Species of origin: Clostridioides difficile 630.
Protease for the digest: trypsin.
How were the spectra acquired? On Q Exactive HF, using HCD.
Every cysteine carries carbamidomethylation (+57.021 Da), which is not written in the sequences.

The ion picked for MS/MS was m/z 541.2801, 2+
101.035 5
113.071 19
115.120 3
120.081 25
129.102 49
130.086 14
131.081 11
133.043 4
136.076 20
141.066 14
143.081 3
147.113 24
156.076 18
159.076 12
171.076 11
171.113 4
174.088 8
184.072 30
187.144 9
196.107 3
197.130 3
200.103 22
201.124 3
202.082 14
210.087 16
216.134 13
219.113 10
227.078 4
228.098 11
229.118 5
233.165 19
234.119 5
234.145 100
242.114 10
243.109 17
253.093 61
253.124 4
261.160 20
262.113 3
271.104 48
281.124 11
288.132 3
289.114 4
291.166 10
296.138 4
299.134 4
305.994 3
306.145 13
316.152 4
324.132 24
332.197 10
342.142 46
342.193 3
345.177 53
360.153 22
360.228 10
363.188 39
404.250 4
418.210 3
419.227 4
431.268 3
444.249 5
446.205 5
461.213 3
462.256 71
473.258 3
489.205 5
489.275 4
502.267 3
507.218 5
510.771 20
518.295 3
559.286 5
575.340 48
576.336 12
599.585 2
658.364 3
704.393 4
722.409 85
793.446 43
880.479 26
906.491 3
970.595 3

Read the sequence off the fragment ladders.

A precursor at m/z 541.2801 with charge 2+ means a neutral mass of 1080.546 Da.

The y series goes from the C-terminus, and its starting value is water plus a proton (19.018):
y1 147.113: +128.095 = K
y2 234.145: +87.032 = S
y3 363.188: +129.043 = E
y4 462.256: +99.068 = V
y5 575.340: +113.084 = L/I
y6 722.409: +147.069 = F
y7 793.446: +71.037 = A
y8 880.479: +87.033 = S
Final y -> MH+: 201.07 = possibly N + S

In the b series, reading runs from the N-terminus and begins at a proton (1.007):
b1 101.035: +100.028 = G with the terminal +43.01
b2 202.082: +101.047 = T
b3 289.114: +87.032 = S
b4 360.153: +71.039 = A
b5 507.218: +147.065 = F

The matched peptide is [Carbamyl]-GTSAFIVESK, calculated mass 1080.545 Da. The masses do not tell L from I, so that choice is not read from the ladders.

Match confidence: 90%
Interpreted peaks: 234.145 (y2); 722.409 (y6); 462.256 (y4); 345.177 (y3-H2O); 129.102 (y1-H2O); 575.340 (y5); 271.104 (b3-H2O); 342.142 (b4-H2O); 793.446 (y7); 363.188 (y3); 184.072 (b2-H2O); 880.479 (y8); 120.081 (imm F); 147.113 (y1); 360.153 (b4); 261.160 (internal-FI); 233.165 (internal-FI-CO); 130.086 (y1-NH3); 202.082 (b2); 141.066 (internal-SA-H2O); 216.134 (y2-H2O); 306.145 (internal-SAF); 159.076 (internal-SA); 131.081 (internal-SA-CO); 332.197 (internal-AFI); 219.113 (internal-AF); 360.228 (internal-FIV); 174.088 (a2); 101.035 (b1); 229.118 (internal-VE); 489.205 (b5-H2O); 507.218 (b5); 444.249 (y4-H2O); 316.152 (internal-VES); 289.114 (b3); 704.393 (y6-H2O); 419.227 (internal-SAFI); 201.124 (internal-VE-CO); 431.268 (internal-AFIV); 288.132 (internal-SAF-H2O)